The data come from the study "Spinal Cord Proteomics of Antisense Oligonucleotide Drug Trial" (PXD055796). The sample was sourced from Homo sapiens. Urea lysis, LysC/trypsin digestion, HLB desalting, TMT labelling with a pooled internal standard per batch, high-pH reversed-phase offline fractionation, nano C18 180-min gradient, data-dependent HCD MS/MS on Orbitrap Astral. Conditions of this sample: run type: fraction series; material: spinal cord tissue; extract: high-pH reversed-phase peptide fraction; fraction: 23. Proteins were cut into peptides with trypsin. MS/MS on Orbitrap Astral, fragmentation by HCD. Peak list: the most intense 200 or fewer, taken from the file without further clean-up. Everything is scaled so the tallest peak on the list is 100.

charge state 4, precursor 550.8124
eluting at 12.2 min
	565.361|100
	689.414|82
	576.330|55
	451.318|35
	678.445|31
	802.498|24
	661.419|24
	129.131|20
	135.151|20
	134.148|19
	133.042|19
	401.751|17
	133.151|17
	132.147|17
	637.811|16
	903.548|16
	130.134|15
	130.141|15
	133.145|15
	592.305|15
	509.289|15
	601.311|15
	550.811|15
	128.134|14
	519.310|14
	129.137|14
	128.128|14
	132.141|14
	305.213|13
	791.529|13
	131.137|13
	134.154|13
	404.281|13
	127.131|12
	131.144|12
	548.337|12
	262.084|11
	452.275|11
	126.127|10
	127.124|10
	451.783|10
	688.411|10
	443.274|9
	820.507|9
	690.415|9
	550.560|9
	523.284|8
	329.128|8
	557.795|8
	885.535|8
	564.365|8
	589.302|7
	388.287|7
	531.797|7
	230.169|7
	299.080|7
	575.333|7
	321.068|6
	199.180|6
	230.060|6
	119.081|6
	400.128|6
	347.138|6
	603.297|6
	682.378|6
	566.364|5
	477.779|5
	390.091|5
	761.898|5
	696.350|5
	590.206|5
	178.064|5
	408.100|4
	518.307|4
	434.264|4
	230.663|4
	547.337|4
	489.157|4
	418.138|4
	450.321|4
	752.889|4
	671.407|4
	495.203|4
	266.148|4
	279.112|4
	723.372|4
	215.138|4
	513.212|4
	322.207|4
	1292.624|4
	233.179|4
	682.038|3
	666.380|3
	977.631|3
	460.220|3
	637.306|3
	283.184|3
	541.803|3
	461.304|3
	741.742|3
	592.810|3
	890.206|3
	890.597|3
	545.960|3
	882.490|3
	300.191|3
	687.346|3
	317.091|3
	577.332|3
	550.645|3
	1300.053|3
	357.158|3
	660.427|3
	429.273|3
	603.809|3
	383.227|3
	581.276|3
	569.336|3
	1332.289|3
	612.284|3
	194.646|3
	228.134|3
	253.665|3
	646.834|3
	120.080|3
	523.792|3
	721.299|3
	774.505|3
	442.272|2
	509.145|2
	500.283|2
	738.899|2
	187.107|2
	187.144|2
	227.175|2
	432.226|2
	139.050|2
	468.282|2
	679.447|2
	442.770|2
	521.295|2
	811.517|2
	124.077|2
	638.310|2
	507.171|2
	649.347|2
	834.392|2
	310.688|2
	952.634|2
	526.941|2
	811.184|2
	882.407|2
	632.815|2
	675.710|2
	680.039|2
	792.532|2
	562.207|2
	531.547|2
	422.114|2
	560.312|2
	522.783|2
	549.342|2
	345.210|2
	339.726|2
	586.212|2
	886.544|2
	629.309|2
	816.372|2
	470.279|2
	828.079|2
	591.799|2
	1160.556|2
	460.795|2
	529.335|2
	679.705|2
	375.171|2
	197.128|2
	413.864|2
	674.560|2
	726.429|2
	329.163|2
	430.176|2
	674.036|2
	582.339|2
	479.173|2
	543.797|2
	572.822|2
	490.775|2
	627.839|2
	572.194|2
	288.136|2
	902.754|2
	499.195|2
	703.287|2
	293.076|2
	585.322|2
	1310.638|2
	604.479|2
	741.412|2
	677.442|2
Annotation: 451.318 -> y1 | 565.361 -> y2 | 283.184 -> y2^2+ | 678.445 -> y3 | 339.726 -> y3^2+ | 791.529 -> y4 | 890.597 -> y5 | 977.631 -> y6 | 569.336 -> y7^2+ | 649.347 -> y8^2+ | 404.281 -> b1 | 519.310 -> b2 | 576.330 -> b3 | 689.414 -> b4 | 802.498 -> b5 | 903.548 -> b6 | 1310.638 -> b9 | 661.419 -> y3-NH3 | 774.505 -> y4-NH3 | 671.407 -> b4-H2O | 885.535 -> b6-H2O | 1292.624 -> b9-H2O | 548.337 -> a3 | 550.811 -> precursor^4+ | 187.107 -> int(SV) | 187.144 -> int(LT-CO) | 197.128 -> int(LT-H2O) | 199.180 -> int(LL-CO) | 215.138 -> int(LT) | 227.175 -> int(LL) | 228.134 -> int(IN) | 262.084 -> int(TC[Carbamidomethyl]) | 300.191 -> int(SVL) | 321.068 -> int(C[Carbamidomethyl]C[Carbamidomethyl]) | 329.128 -> int(C[Carbamidomethyl]SV-H2O) | 347.138 -> int(C[Carbamidomethyl]SV) | 357.158 -> int(LTC[Carbamidomethyl]-H2O) | 375.171 -> int(LTC[Carbamidomethyl]) | 390.091 -> int(C[Carbamidomethyl]C[Carbamidomethyl]S-H2O) | 408.100 -> int(C[Carbamidomethyl]C[Carbamidomethyl]S) | 422.114 -> int(TC[Carbamidomethyl]C[Carbamidomethyl]) | 460.220 -> int(C[Carbamidomethyl]SVL) | 507.171 -> int(C[Carbamidomethyl]C[Carbamidomethyl]SV) | 509.145 -> int(TC[Carbamidomethyl]C[Carbamidomethyl]S) | 133.042 -> immonium C(cam) | 305.213 -> tag ion | 126.127 -> tag reporter | 127.124 -> tag reporter | 127.131 -> tag reporter | 128.128 -> tag reporter | 128.134 -> tag reporter | 129.131 -> tag reporter | 129.137 -> tag reporter | 130.134 -> tag reporter | 130.141 -> tag reporter | 131.137 -> tag reporter | 131.144 -> tag reporter | 132.141 -> tag reporter | 132.147 -> tag reporter | 133.145 -> tag reporter | 133.151 -> tag reporter | 134.148 -> tag reporter | 134.154 -> tag reporter | 135.151 -> tag reporter | 549.342 -> a3 isotope | 566.364 -> y2 isotope | 577.332 -> b3 isotope | 679.447 -> y3 isotope | 690.415 -> b4 isotope | 792.532 -> y4 isotope | 886.544 -> b6-H2O isotope
Rank 1: [TMTpro]-VDGLLTC[Carbamidomethyl]C[Carbamidomethyl]SVLINK[TMTpro] [99%]
Chemical formula: C83[13C]14H168N20[15N]4O28S2
Precursor error: -2.2 ppm
Bond coverage: 13 of 13
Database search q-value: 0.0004
Precursor neutral mass: 2199.220 Da